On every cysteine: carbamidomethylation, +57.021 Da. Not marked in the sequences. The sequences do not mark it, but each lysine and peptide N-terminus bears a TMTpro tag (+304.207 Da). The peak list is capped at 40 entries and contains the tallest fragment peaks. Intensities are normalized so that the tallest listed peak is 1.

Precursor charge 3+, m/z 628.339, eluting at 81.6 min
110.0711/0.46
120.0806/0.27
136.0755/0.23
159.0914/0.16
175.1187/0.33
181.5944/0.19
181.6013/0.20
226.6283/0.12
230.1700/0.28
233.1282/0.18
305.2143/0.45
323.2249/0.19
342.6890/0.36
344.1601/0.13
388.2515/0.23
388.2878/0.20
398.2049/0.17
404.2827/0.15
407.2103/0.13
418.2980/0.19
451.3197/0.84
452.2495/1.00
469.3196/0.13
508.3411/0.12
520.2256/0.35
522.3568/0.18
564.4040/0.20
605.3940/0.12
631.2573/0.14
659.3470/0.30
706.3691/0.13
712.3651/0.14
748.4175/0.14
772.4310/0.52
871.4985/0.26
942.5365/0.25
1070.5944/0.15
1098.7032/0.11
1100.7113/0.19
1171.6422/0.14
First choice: M(+15.99)PYTQAVINEIQR
Reliability: 99%
Alternative assignments: n/a
Intensity explained: 38%; Cleavages seen: 8 of 12; Source protein: Cytochrome P450 2A12 (Cyp2a12, P56593); Residues: 347-359; Residues the ladder does not order: P2-Y3, N9-Q12
Fragment annotation:
136.0755	imm. Y
175.1187	y_1
305.2143	tag ion
452.2495	b_1
659.3470	y_5
712.3651	b_3
772.4310	y_6
871.4985	y_7
942.5365	y_8
1070.5944	y_9
1171.6422	y_10

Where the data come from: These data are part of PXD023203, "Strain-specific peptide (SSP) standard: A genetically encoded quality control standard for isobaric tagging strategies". The origin of the sample is Mus musculus. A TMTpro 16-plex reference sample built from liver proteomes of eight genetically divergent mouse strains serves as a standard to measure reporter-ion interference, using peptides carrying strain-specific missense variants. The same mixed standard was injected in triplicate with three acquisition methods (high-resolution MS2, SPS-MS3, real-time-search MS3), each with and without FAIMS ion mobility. Protein cleavage by trypsin. Fragment spectra were generated by HCD and measured on Orbitrap Eclipse.